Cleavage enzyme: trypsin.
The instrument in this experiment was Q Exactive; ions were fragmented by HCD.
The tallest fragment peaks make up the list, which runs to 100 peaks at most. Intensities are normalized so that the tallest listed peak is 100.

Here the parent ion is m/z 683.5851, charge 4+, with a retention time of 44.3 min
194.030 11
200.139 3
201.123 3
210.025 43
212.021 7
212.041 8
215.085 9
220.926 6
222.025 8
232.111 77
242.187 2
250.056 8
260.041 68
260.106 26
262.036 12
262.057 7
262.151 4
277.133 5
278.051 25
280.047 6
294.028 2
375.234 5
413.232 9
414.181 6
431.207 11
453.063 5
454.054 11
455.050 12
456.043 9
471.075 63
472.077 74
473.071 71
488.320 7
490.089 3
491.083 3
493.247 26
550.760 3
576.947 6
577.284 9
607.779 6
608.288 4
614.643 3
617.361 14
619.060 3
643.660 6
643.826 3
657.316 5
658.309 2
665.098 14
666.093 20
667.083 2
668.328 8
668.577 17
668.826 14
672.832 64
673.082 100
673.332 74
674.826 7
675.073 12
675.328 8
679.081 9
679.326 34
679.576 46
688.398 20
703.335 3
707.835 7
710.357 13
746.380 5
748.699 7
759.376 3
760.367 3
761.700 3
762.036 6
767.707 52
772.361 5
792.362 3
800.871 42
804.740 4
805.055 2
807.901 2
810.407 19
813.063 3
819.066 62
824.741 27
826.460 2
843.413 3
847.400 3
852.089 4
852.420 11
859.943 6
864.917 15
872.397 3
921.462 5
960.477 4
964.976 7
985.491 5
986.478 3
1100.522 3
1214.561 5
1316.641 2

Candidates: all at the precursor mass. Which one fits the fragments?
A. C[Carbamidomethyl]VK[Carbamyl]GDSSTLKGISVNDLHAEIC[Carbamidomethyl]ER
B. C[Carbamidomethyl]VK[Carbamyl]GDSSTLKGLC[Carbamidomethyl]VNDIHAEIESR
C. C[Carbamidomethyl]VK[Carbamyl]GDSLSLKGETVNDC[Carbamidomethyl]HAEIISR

The answer is C[Carbamidomethyl]VK[Carbamyl]GDSLSLKGETVNDC[Carbamidomethyl]HAEIISR, option C. Matched b and y ion counts: 8 for A, 7 for B and 27 for C.

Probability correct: 90%
Fragment ions: {"a2": 232.111, "b2": 260.106, "y2": 262.151, "y3": 375.234, "y7 2+": 413.232, "b3-NH3": 414.181, "b3": 431.207, "y4": 488.320, "y8 2+": 493.247, "y9 2+": 550.760, "y15 3+": 576.947, "y15 3+ 13C": 577.284, "y10 2+": 607.779, "y16 3+": 614.643, "y5": 617.361, "y11 2+": 657.316, "prec-H2O 4+": 679.081, "prec-NH3 4+": 679.326, "prec-NH3 4+ 13C": 679.576, "y6": 688.398, "y12 2+": 707.835, "y19 3+": 710.357, "y20 3+": 748.699, "y21 3+": 767.707, "y13 2+": 772.361, "y14-NH3 2+": 792.362, "y14 2+": 800.871, "y22 3+": 824.741, "y15 2+": 864.917, "b8-H2O": 872.397, "y16 2+": 921.462, "y17 2+": 964.976, "y8": 985.491, "y9": 1100.522, "y10": 1214.561}